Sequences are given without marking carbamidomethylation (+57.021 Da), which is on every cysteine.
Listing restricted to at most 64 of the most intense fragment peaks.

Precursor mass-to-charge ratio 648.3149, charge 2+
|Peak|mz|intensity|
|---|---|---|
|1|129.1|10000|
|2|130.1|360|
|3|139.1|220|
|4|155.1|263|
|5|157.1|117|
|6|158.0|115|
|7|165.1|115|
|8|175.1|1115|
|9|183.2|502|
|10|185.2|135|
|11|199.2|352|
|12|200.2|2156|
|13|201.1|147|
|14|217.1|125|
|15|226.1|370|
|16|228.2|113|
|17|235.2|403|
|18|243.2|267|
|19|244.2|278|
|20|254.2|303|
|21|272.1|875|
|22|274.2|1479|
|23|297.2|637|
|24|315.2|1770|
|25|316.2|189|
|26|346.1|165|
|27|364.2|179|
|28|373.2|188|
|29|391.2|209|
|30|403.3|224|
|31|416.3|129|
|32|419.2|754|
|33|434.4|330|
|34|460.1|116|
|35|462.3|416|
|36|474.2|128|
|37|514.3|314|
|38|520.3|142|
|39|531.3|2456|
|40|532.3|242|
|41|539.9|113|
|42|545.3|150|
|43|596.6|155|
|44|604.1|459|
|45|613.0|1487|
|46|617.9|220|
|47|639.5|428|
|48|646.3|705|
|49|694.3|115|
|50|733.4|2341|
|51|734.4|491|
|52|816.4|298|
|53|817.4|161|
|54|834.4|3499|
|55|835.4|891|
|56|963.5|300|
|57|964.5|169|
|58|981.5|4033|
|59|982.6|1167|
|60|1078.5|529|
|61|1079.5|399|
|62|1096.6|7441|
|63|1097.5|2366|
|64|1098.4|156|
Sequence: AKDFTSDQEVR
Assignment confidence: confident, 99%
Modified residues: none
Calculated monoisotopic mass: 1294.6153 Da
Backbone bonds with an ion: 10 of 10
Precursor neutral mass: 1294.615 Da
Residues whose order the peaks leave open: none
Peak labels: 175.1 = y1, 183.2 = b2-NH3, 200.2 = b2, 274.2 = y2, 297.2 = b3-H2O, 315.2 = b3, 403.3 = y3, 434.4 = a4, 462.3 = b4, 514.3 = y4-NH3, 531.3 = y4, 532.3 = y4+i, 613.0 = y10(2+), 639.5 = prec-H2O(2+), 646.3 = y5, 733.4 = y6, 734.4 = y6+i, 816.4 = y7-H2O, 834.4 = y7, 835.4 = y7+i, 963.5 = y8-H2O, 981.5 = y8, 982.6 = y8+i, 1078.5 = y9-H2O, 1096.6 = y9, 1097.5 = y9+i

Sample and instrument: The sample was sourced from Mycolicibacterium smegmatis. Recorded for this sample: material: whole cells; medium: Middlebrook 7H9; time: mid-exponential phase (OD600 0.8); genotype: nagA deletion mutant. The proteins underwent trypsin digestion. The spectra were recorded on Orbitrap Fusion. Fragment masses are of low resolution, good to about 0.5 m/z.